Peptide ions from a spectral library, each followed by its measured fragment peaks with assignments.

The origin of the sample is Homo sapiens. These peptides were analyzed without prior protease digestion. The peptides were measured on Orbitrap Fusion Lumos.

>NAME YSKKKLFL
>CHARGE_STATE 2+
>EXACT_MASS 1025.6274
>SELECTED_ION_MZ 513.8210
m/z | INTENSITY | Ion
120.081 | 1.1 | immonium F
129.102 | 2.2 | 
136.076 | 4.5 | immonium Y
223.108 | 1.9 | a2
251.102 | 1.3 | b2
279.170 | 2.7 | y2
520.348 | 1.2 | y4
645.444 | 1.5 | 
648.444 | 3.6 | y5
730.462 | 2.0 | b6-H2O
732.477 | 3.3 | 
748.472 | 4.0 | b6
776.539 | 8.1 | y6
845.561 | 1.6 | y7-H2O
863.571 | 12.9 | y7
867.543 | 3.9 | a7
877.534 | 2.2 | b7-H2O
895.540 | 16.1 | b7
913.550 | 8.2 | 
938.383 | 1.1 | 
980.628 | 1.8 | 
991.601 | 1.1 | 
1008.625 | 11.6 | 
1026.632 | 100.0 | parent
Confidence: 99%

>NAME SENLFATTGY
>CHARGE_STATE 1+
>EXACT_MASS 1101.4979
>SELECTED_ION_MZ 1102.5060
m/z | INTENSITY | Ion
120.081 | 21.9 | immonium F
138.054 | 4.4 | 
159.076 | 5.6 | 
173.091 | 4.5 | 
182.080 | 6.8 | y1
185.092 | 8.7 | 
189.087 | 8.4 | a2
191.117 | 4.5 | 
199.071 | 6.1 | 
200.139 | 24.5 | 
203.102 | 4.8 | 
217.082 | 31.0 | b2
219.112 | 8.9 | 
226.082 | 6.0 | 
228.134 | 18.8 | 
233.164 | 5.8 | 
239.102 | 8.7 | y2
244.091 | 10.9 | 
256.128 | 7.3 | 
261.159 | 7.2 | 
294.143 | 4.8 | 
302.150 | 8.3 | int(FAT-H2O)
303.128 | 5.0 | a3
311.170 | 4.6 | 
313.113 | 10.0 | 
313.151 | 6.4 | 
319.128 | 6.5 | 
320.159 | 7.2 | int(FAT)
322.139 | 7.0 | y3-H2O
331.124 | 100.0 | b3
332.195 | 4.4 | int(LFA)
339.166 | 6.1 | int(ENL-H2O)
340.149 | 15.6 | y3
357.139 | 8.4 | 
357.176 | 6.5 | int(ENL)
358.176 | 9.3 | 
375.201 | 26.1 | int(NLF)
399.186 | 7.1 | 
405.176 | 11.6 | 
409.170 | 5.4 | 
416.213 | 24.0 | a4
426.197 | 15.8 | 
433.170 | 16.1 | 
441.211 | 9.8 | 
444.207 | 37.3 | b4
446.237 | 4.8 | int(NLFA)
459.221 | 12.5 | 
470.224 | 7.6 | 
478.193 | 4.7 | 
501.231 | 5.2 | 
518.261 | 4.4 | 
528.241 | 9.6 | 
545.265 | 5.8 | 
546.254 | 17.6 | 
556.239 | 5.4 | 
563.281 | 6.9 | a5
573.266 | 7.3 | b5-H2O
574.250 | 8.1 | b5-NH3
591.276 | 11.1 | b5
599.280 | 6.2 | 
617.293 | 8.3 | 
627.273 | 5.0 | 
645.288 | 7.0 | b6-NH3
662.314 | 7.7 | b6
Confidence: 99%

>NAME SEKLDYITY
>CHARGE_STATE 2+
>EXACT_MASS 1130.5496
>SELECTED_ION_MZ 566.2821
m/z | INTENSITY | Ion
110.071 | 2.0 | 
120.081 | 2.4 | 
129.102 | 4.0 | 
136.076 | 12.0 | immonium Y
159.091 | 5.3 | 
165.055 | 9.2 | 
182.081 | 30.2 | y1
188.070 | 16.2 | 
189.087 | 2.8 | a2
205.097 | 14.5 | 
215.139 | 2.4 | 
237.123 | 3.3 | 
265.118 | 5.0 | y2-H2O
283.128 | 39.4 | y2
292.129 | 12.2 | 
350.145 | 2.9 | 
378.140 | 15.6 | 
392.181 | 4.1 | int(LDY)
440.250 | 2.5 | b4-H2O
449.723 | 2.1 | 
450.224 | 2.7 | 
458.260 | 4.4 | b4
477.208 | 12.0 | 
505.265 | 2.4 | int(LDYI)
520.277 | 3.5 | int(KLDY)
573.287 | 9.1 | b5
605.304 | 3.7 | 
605.365 | 2.0 | 
621.325 | 2.4 | 
633.360 | 13.3 | 
654.324 | 12.2 | 
656.321 | 2.3 | 
674.330 | 3.8 | 
686.368 | 3.0 | 
692.335 | 4.6 | 
708.354 | 4.5 | a6
718.340 | 2.7 | b6-H2O
734.408 | 5.3 | 
736.350 | 33.6 | b6
753.391 | 8.2 | 
761.354 | 2.7 | 
790.397 | 2.1 | 
811.408 | 6.6 | 
819.387 | 3.5 | 
821.438 | 9.2 | a7
831.424 | 4.6 | b7-H2O
837.398 | 6.3 | 
839.407 | 8.2 | 
849.434 | 32.8 | b7
880.428 | 4.7 | 
890.452 | 10.5 | 
891.433 | 3.0 | 
897.418 | 12.0 | 
904.479 | 2.0 | 
908.425 | 12.0 | 
915.481 | 4.4 | y7
922.487 | 2.7 | a8
926.436 | 21.3 | 
932.473 | 8.3 | b8-H2O
944.446 | 5.3 | 
950.481 | 23.9 | b8
1084.518 | 6.4 | 
1112.524 | 12.7 | 
1130.524 | 100.0 | 
Confidence: 99%